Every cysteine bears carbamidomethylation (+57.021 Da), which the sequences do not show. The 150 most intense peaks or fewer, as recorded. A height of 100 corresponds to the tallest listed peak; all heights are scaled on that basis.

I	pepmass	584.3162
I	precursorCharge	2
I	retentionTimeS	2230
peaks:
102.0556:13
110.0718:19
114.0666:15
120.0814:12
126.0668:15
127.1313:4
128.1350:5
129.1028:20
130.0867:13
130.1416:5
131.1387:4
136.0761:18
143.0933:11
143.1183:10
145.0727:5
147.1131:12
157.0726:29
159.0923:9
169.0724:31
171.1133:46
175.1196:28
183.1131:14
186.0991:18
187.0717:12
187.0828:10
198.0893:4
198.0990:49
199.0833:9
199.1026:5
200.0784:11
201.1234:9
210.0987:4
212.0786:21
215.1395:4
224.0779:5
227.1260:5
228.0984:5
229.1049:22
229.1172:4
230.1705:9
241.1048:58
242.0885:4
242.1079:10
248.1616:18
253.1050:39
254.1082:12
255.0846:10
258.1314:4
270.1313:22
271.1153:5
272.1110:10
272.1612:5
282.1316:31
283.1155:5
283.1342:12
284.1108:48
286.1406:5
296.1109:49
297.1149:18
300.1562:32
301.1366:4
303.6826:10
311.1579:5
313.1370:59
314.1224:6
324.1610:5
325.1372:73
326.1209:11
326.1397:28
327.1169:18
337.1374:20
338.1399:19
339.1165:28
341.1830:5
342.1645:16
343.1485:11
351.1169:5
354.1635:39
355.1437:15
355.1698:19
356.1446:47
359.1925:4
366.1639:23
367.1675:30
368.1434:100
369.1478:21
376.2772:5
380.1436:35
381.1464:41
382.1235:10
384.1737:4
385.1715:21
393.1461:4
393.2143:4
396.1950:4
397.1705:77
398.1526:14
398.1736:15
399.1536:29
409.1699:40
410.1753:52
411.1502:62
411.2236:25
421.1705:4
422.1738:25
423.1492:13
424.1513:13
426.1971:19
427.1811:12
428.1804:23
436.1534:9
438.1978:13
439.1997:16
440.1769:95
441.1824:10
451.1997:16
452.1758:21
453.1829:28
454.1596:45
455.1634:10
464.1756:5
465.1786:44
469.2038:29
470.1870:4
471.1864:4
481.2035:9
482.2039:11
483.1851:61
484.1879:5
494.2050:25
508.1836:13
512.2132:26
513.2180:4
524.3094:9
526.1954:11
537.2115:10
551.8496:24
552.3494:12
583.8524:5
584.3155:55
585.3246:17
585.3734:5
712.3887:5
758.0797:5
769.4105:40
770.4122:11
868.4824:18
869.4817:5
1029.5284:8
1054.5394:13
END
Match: LGEVGSTLYTK
Conf.: 90%
Next best: -
PTMs: none
Formula: C52H86N12O18
Calculated mass: 1166.6183 Da
Precursor mass error: -0.4 ppm
Matched intensity: 13%
Bond coverage: 9 of 10
Neutral mass: 1166.618 Da
Annotated peaks: immonium E (102.0556) | y1-H2O (129.1028) | y1-NH3 (130.0867) | immonium Y (136.0761) | a2 (143.1183) | y1 (147.1131) | b2 (171.1133) | y2 (248.1616) | a3 (272.1612) | b3 (300.1562) | y3-H2O (393.2143) | y3 (411.2236) | y4 (524.3094) | precursor^2 (584.3155) | y6 (712.3887) | y7 (769.4105) | y7 M+1 (770.4122) | y8 (868.4824) | y8 M+1 (869.4817) | y10 (1054.5394)

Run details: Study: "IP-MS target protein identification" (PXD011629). Monoclonal antibodies were used to immunoprecipitate their target proteins from cell culture extracts, maize or zebrafish tissue lysates. The specific bands, identified by comparison with a negative antibody control on SDS-PAGE and Western blot, were excised and analysed by LC-MS/MS to identify the antigen. Experimental condition: material: SDS-PAGE gel band of immunoprecipitate; treatment: immunoprecipitation with monoclonal antibody; extract: antibody pull-down, in-gel digest. Proteolytic enzyme: trypsin. For these spectra the fragmentation method was HCD.